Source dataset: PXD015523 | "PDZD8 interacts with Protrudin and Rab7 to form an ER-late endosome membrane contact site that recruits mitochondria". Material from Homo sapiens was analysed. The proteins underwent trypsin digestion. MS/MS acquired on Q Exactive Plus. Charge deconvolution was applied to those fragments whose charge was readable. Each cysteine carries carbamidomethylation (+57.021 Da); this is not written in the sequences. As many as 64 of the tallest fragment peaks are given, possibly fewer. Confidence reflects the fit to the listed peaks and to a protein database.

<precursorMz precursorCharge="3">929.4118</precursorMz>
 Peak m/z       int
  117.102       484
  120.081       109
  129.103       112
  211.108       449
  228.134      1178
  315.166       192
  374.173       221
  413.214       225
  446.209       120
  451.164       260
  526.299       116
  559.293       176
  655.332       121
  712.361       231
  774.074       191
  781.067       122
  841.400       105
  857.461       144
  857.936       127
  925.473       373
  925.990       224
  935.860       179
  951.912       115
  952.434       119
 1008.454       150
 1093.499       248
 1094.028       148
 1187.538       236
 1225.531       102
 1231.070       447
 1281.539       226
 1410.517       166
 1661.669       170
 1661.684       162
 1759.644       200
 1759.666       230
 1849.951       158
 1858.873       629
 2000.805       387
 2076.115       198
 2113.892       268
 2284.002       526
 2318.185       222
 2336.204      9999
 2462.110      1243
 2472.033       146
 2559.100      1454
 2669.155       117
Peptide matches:
1. VQSGMGLILQGYESGS(+79.97)EEEGEIHEK, 0.60
2. VQSGMGLILQGYES(+79.97)GSEEEGEIHEK, 0.35
Organism: Homo sapiens
Observed mass: 2785.214 Da
Peak labels (best match):
ion	m/z
y1-18	129.103
b2-17	211.108
b2	228.134
b3	315.166
y3	413.214
y4	526.299
y5	655.332
y6	712.361
y7	841.400
y16-17(2+)	935.860
y17-98(2+)	951.912
y8-18	952.434
y18-98(2+)	1008.454
y22-98(2+)	1187.538
y11-98	1225.531
y23-98(2+)	1231.070
y15-98	1661.684
y15	1759.666
y17	2000.805
y18	2113.892
y20	2284.002
y22	2472.033
y23	2559.100
y24-18	2669.155